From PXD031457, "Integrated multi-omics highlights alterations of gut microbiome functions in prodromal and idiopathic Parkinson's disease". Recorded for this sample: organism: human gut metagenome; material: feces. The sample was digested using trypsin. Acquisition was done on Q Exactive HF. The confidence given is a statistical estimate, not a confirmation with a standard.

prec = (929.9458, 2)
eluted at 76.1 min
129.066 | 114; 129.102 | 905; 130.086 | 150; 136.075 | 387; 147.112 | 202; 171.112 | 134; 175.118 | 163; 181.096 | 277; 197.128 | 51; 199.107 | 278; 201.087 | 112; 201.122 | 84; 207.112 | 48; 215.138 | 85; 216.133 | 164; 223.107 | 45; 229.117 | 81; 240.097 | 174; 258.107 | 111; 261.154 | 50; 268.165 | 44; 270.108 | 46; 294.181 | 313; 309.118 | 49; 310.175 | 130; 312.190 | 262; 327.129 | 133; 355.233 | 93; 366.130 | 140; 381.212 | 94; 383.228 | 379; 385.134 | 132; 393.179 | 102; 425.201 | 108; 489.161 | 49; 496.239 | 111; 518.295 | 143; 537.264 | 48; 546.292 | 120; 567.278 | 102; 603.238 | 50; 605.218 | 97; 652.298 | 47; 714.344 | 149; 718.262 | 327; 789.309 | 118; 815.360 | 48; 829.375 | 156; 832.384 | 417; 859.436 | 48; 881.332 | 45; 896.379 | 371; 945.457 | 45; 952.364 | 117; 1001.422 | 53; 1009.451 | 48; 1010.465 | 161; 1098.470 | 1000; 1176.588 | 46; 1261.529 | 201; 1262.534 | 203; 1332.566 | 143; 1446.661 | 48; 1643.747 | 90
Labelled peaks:
  147.112 y1
  310.175 y2
  381.212 y3
  496.239 y4
  567.278 y5
  714.344 y6
  829.375 y7
  1001.422 y9
  1098.470 y10
  1261.529 y11
  1332.566 y12
  1643.747 y15
  216.133 b2
  129.102 y1-H2O
  130.086 y1-NH3
  199.107 b2-NH3
  258.107 internal ADA
  270.108 internal PGD
  294.181 internal PTL-H2O
  312.190 internal PTL
  383.228 internal PTLA
  385.134 internal PGDD
  546.292 internal PTLAY
  603.238 internal PGDDFA
  136.075 imm(Y)
  1262.534 y11 isotope
Sequence: SKPTLAYPGDDFADAYK, probability 99%
Modified residues: none; Calculated monoisotopic mass: 1857.8785 Da; Share of listed intensity explained: 58%; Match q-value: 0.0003; Precursor neutral mass: 1857.877 Da; Order not shown by the fragments: S1-K2, P3-L5, G9-D10